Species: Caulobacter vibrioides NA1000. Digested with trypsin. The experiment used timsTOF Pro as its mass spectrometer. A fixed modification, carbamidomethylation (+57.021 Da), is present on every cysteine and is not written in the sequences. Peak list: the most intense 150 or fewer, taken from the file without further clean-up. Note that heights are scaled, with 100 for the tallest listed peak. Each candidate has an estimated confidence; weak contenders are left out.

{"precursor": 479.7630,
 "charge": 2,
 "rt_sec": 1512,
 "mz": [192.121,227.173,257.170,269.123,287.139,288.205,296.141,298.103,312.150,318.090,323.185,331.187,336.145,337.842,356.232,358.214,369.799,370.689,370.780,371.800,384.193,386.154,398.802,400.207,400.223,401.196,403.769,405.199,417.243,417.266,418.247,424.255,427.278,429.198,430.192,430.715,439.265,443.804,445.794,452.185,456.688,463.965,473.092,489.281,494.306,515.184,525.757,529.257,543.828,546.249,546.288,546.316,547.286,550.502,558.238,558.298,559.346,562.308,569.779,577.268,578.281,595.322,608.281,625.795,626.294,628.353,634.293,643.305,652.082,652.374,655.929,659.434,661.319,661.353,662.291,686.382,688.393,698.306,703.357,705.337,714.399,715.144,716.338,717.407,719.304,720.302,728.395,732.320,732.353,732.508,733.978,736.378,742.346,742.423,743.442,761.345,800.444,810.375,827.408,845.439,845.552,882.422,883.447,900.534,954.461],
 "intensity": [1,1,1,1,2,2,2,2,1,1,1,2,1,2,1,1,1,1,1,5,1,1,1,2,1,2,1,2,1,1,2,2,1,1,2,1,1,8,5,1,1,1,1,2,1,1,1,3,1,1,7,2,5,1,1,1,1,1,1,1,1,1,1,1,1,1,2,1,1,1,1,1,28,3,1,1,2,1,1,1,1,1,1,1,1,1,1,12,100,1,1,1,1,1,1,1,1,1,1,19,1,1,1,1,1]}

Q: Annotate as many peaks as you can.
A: 227.173: b2, 287.139: y2-NH3, 400.223: y3-NH3, 417.243: y3, 429.198: internal IADE, 529.257: y4-NH3, 546.288: y4, 643.305: y5-H2O, 661.319: y5, 732.353: y6, 845.439: y7

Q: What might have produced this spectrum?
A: LIADEIER
Assignment confidence: 99%

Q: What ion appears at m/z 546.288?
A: That's y4 at m/z 546.288, in other words the last 4 residues (EIER), charge 1+.

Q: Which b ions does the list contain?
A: b2.

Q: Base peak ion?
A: m/z 732.353, ion y6, the last 6 residues (ADEIER), charge 1+.